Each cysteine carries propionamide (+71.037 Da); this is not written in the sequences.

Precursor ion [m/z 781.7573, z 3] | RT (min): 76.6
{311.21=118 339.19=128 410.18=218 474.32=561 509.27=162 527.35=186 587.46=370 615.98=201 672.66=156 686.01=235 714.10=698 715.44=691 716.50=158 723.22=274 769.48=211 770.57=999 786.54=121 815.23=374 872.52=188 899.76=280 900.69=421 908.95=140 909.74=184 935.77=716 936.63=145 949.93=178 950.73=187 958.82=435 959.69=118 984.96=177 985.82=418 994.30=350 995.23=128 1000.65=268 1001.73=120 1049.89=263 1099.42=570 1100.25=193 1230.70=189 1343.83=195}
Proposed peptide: EGAVAVDMVSSALLTIAQLNNVK (near certain)
Chemical formula: C101H175N27O34S
Error: -0.6 ppm
Share of listed intensity explained: 77%
Cleavages seen: 13 of 22
Matched peaks:
b4-H2O: 339.19
y4: 474.32
b6-H2O: 509.27
b6: 527.35
y5: 587.46
b13 2+: 615.98
b14 2+: 672.66
b15-H2O 2+: 714.10
y6: 715.44
y6 13C: 716.50
b15 2+: 723.22
y7-NH3: 769.48
b16-H2O 2+: 770.57
y7: 786.54
b17 2+: 815.23
b9: 872.52
y8: 899.76
y17 2+: 908.95
b19 2+: 935.77
y18 2+: 958.82
y19 2+: 994.30
y9: 1000.65
y9 13C: 1001.73
b21 2+: 1049.89
b22 2+: 1099.42
b13: 1230.70
b14: 1343.83

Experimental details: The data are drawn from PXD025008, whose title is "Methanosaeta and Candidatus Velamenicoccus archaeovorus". The sample: run type: fraction series; organism: Methanosaeta and Candidatus Velamenicoccus archaeovorus (enrichment culture); material: cells; medium: methanogenic medium with limonene as carbon source; extract: 10 000 S pellet (10kS cells); fraction: gel slice 10. Protein cleavage by trypsin. Instrument = LTQ Orbitrap Velos; fragmentation = CID. Fragment masses are of low resolution, good to about 0.5 m/z.